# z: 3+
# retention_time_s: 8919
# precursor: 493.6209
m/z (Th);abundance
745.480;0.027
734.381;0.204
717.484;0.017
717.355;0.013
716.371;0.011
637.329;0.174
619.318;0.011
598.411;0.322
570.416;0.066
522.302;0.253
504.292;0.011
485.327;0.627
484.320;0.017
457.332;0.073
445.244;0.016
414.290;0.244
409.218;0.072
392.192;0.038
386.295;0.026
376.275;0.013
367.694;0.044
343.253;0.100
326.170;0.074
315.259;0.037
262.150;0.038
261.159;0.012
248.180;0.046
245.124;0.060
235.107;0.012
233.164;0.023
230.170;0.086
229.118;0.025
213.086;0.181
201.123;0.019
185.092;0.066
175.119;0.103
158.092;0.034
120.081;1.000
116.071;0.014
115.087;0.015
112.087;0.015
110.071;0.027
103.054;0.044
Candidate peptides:
1. (+229.16)-LAALFPDLFSR (very strong, 99%)
Calculated monoisotopic mass: 1477.8496 Da; Precursor error: -5.9 ppm; Matched intensity: 96%; Organism: Mus musculus; Neutral mass: 1477.841 Da; Stretches of unproven order: none
Explained peaks:
- 112.087: Imm-R-NH3
- 120.081: Imm-F
- 158.092: y1-NH3+
- 175.119: y1+
- 185.092: int(PD-CO)
- 201.123: int(DL-CO)
- 213.086: int(PD)
- 229.118: int(DL)
- 230.170: cleaved tag
- 233.164: int(LF-CO)
- 235.107: int(FS)
- 245.124: y2-NH3+
- 261.159: int(LF)
- 262.150: y2+
- 315.259: a1+
- 326.170: int(PDL)
- 343.253: b1+
- 367.694: y6++
- 386.295: a2+
- 392.192: y3-NH3+
- 409.218: y3+
- 414.290: b2+
- 457.332: a3+
- 485.327: b3+
- 504.292: y4-H2O+
- 522.302: y4+
- 570.416: a4+
- 598.411: b4+
- 619.318: y5-H2O+
- 637.329: y5+
- 716.371: y6-H2O+
- 717.355: y6-NH3+
- 717.484: a5+
- 734.381: y6+
- 745.480: b5+

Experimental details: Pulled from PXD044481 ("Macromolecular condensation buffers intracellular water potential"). The specimen is from Mus musculus. Digested with trypsin. Note that the data were acquired on Q Exactive with HCD fragmentation.